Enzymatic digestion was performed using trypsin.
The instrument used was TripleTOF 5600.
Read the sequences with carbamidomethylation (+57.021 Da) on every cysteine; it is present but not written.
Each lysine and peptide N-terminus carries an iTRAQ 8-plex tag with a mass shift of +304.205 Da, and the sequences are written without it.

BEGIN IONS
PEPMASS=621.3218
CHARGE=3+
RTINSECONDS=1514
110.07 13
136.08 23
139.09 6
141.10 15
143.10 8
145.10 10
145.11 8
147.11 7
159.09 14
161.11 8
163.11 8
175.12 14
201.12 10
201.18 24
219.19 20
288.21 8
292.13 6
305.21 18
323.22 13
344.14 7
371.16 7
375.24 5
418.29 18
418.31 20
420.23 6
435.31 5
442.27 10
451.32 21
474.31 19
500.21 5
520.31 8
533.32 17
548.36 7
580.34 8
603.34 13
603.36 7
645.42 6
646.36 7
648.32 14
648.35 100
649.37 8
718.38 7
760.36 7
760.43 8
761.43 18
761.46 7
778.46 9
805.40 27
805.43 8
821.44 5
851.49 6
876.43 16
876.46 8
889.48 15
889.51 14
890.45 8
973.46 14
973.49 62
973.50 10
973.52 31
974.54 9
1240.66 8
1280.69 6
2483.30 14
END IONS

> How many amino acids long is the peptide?
A total of 14 residues.

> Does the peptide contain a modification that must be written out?
None to report.

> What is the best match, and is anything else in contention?
LDDLQPASDEVISR - 0.99

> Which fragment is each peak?
175.12 y1 | 305.21 tag ion | 344.14 internal DDL | 371.16 internal PASD | 375.24 y3 | 474.31 y4 | 533.32 b2 | 603.34 y5 | 648.35 b3 | 718.38 y6 | 761.43 b4 | 805.40 y7 | 876.43 y8 | 889.51 b5 | 973.49 y9

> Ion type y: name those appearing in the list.
y1, y3, y4, y5, y6, y7, y8 and y9.

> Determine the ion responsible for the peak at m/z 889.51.
The ion b5 gives the peak at m/z 889.51; it corresponds to the first 5 residues (LDDLQ), charge 1+.

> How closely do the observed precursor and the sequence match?
-16.1 ppm, based on a calculated m/z of 621.3318.

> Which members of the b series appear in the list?
b2, b3, b4 and b5.